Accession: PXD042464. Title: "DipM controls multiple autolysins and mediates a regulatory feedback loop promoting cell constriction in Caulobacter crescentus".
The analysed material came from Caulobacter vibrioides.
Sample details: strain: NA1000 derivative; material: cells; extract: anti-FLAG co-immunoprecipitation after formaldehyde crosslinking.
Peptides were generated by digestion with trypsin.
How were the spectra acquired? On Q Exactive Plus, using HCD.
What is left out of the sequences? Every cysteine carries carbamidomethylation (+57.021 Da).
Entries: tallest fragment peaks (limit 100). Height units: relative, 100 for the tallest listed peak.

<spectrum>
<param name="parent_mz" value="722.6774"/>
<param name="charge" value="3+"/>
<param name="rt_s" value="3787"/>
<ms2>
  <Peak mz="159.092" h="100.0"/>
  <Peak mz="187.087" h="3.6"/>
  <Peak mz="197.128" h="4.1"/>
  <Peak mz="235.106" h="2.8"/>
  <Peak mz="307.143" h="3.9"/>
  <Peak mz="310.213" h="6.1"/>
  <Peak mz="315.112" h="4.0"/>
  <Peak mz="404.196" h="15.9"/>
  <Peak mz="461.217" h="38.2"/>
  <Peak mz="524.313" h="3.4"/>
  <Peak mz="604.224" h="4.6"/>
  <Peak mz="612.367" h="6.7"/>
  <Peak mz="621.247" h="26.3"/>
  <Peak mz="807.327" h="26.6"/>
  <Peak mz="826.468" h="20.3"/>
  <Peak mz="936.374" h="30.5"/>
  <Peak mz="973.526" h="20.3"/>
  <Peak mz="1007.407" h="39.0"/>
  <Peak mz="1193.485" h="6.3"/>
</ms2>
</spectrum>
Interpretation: SSKPVLVDFWAEWCGPCK (99%)
Molecular formula: C99H144N24O27S2 | Intensity explained: 97% | Backbone bonds with an ion: 10 of 17 | Source protein: Thioredoxin (CCNA_03653, A0A0H3CDN9) | Organism: Caulobacter vibrioides | Residues whose order the peaks leave open: S1-L6, V7-D8, C17-K18
Labelled peaks: imm. W 159.092, int PV 197.128, y(2)+ 307.143, int PVL 310.213, int CGP 315.112, y(3)+ 404.196, y(4)+ 461.217, y(5)-NH3+ 604.224, b(6)+ 612.367, y(5)+ 621.247, y(6)+ 807.327, b(8)+ 826.468, y(7)+ 936.374, b(9)+ 973.526, y(8)+ 1007.407, y(9)+ 1193.485